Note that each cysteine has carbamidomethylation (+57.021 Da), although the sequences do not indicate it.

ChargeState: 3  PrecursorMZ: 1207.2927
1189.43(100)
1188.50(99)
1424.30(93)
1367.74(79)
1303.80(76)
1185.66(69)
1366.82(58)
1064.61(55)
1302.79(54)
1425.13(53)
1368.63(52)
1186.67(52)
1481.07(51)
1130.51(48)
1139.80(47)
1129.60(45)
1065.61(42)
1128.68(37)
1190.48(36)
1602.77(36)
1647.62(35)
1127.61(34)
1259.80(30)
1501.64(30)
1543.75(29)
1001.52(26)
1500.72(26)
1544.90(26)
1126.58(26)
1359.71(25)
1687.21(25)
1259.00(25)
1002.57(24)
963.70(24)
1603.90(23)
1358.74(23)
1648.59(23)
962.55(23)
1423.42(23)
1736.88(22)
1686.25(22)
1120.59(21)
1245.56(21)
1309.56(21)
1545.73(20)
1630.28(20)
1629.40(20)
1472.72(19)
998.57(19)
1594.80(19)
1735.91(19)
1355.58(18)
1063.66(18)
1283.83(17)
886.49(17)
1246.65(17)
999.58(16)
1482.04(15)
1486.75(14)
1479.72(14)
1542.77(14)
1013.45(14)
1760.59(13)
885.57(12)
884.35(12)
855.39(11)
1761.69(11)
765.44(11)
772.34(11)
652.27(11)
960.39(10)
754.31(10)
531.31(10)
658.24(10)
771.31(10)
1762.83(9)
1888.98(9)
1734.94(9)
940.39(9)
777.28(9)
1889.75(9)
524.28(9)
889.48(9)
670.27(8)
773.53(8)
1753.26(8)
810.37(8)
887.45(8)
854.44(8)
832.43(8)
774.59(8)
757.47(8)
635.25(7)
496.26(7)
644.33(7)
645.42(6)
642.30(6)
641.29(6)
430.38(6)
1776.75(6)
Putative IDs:
  IDNADELLESFLEGFHDESTQVQLQLLTAIVK(+4): firm, 99%
Elemental formula: C161H251[2H]4N39O55; Explained intensity: 11%; Bond coverage: 11 of 31; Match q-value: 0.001; Species: Homo sapiens; Neutral mass: 3618.856 Da
Identified fragments: 641.29: b6-NH3, 658.24: b6, 754.31: b7-NH3 or y20^3, 771.31: b7, 884.35: b8, 889.48: y8, 1013.45: b9, 1130.51: y20^2 or y10, 1245.56: b22^2, 1309.56: b23^2, 1472.72: b13-NH3 or y26-H2O^2, 1486.75: b26^2, 1543.75: b27^2, 1629.40: b29^2, 1686.25: b30^2

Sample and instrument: Taxon: Homo sapiens. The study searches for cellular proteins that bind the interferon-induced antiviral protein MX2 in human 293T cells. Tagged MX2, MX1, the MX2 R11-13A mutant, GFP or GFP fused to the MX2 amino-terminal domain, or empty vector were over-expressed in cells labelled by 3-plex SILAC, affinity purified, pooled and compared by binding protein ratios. Experimental condition: strain: 293T; material: cell lysate; extract: streptavidin affinity purification. Proteolysis was carried out with trypsin. Acquisition instrument: LTQ Orbitrap Velos. Fragment masses are of low resolution, good to about 0.5 m/z.